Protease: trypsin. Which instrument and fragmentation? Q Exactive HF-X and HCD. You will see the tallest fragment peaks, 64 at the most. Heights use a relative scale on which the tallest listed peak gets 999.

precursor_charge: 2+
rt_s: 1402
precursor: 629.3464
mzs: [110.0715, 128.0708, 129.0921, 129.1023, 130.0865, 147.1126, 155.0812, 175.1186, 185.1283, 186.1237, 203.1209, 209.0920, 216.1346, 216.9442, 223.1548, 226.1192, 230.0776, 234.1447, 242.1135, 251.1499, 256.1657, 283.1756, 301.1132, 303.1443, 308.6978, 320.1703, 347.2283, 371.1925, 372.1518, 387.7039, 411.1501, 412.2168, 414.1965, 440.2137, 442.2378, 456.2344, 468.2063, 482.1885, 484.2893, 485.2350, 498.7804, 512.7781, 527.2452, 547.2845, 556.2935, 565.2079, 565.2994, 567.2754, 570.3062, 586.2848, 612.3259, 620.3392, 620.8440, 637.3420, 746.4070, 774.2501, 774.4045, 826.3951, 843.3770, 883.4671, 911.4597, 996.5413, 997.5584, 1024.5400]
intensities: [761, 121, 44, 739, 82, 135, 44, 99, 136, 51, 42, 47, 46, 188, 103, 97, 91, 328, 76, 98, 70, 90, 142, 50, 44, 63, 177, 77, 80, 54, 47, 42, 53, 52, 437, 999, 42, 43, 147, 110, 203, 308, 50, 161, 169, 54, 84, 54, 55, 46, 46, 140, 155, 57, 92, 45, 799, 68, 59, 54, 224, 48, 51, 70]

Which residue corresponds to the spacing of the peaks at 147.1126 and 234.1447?
The two peaks differ by 87.0321; this matches serine (S), residue mass 87.0320.

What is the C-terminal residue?
Lysine (K)

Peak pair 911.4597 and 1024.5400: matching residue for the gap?
Taking the difference yields 113.0803, in agreement with leucine or isoleucine (L/I), residue mass 113.0841.

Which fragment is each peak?
  110.0715 H immonium
  129.1023 y1-H2O
  130.0865 y1-NH3
  147.1126 y1
  216.1346 y2-H2O
  223.1548 internal-HI-CO
  234.1447 y2
  251.1499 internal-HI
  303.1443 b2-NH3
  320.1703 b2
  347.2283 y3
  387.7039 b6²⁺
  456.2344 b7²⁺
  484.2893 y4
  512.7781 b8²⁺
  547.2845 b9-H2O²⁺
  556.2935 b9²⁺
  620.3392 p-H2O²⁺
  620.8440 p-H2O²⁺ isotope
  637.3420 b5
  746.4070 a6
  774.4045 b6
  883.4671 a7
  911.4597 b7
  1024.5400 b8

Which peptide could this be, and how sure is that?
YRGLFHHISK
Match confidence: very high, 99%
Other candidates: none

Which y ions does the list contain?
y1, y2, y3 and y4.